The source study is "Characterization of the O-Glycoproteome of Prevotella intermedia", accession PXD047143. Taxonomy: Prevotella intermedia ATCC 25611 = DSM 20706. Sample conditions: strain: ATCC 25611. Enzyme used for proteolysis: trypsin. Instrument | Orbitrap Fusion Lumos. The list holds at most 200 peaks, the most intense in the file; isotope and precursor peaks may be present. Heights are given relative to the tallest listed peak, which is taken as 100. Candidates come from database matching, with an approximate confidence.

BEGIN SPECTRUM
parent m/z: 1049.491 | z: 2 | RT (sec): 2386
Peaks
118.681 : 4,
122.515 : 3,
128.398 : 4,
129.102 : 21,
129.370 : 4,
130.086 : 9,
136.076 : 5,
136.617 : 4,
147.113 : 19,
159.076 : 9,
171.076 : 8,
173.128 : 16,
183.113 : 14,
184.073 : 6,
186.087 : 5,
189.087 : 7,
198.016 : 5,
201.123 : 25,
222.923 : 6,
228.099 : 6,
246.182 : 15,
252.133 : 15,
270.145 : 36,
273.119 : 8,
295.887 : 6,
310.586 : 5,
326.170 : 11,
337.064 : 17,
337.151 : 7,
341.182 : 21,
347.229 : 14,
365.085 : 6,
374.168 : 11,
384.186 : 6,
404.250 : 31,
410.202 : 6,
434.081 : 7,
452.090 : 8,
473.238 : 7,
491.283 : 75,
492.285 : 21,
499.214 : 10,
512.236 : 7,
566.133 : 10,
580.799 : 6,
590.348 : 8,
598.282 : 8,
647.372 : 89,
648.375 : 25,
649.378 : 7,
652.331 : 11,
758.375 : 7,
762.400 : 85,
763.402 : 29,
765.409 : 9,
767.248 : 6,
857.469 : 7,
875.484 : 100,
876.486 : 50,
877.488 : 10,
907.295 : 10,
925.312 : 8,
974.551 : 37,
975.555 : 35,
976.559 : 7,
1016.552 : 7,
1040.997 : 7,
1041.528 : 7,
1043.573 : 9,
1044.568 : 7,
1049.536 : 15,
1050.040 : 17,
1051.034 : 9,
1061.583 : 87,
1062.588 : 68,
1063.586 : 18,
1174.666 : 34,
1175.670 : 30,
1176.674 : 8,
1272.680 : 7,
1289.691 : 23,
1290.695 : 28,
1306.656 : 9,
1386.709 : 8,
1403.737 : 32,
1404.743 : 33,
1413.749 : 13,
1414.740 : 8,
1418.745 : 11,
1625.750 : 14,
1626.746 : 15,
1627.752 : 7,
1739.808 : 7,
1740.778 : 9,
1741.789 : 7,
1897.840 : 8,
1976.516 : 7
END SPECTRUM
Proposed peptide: VTSANC[Cysteinyl]NDLSVIDGVSGTVK
Estimated confidence: probable, 90%
Mods: cysteinylation on C6
Chemical formula: C84H144N24O34S2
Monoisotopic mass: 2096.9718 Da
Matched intensity: 80%
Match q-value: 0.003
What each peak is: y1-18 (129.102), y1-17 (130.086), y1 (147.113), int(SA) (159.076), int(TS-18) (171.076), a2 (173.128), b2-18 (183.113), int(AN) (186.087), int(TS) (189.087), b2 (201.123), y2 (246.182), b3-18 (270.145), int(SAN) (273.119), int(NC[Cysteinyl]) (337.064), b4-18 (341.182), y3 (347.229), int(TSAN) (374.168), y4 (404.250), int(C[Cysteinyl]ND) (452.090), b5 (473.238), y5 (491.283), y5 iso1 (492.285), int(NC[Cysteinyl]ND) (566.133), y6 (590.348), y7 (647.372), y7 iso1 (648.375), y7 iso2 (649.378), y8 (762.400), y8 iso1 (763.402), y9-18 (857.469), y9 (875.484), y9 iso1 (876.486), y9 iso2 (877.488), b8-17 (907.295), y10 (974.551), y10 iso1 (975.555), y10 iso2 (976.559), y11-18 (1043.573), y11-18 iso1 (1044.568), y11 (1061.583), y11 iso1 (1062.588), y11 iso2 (1063.586), y12 (1174.666), y12 iso1 (1175.670), y12 iso2 (1176.674), y13 (1289.691), y13 iso1 (1290.695), y14-17 (1386.709), y14 (1403.737), y14 iso1 (1404.743), y15 (1625.750), y15 iso1 (1626.746), y15 iso2 (1627.752), y16 (1739.808)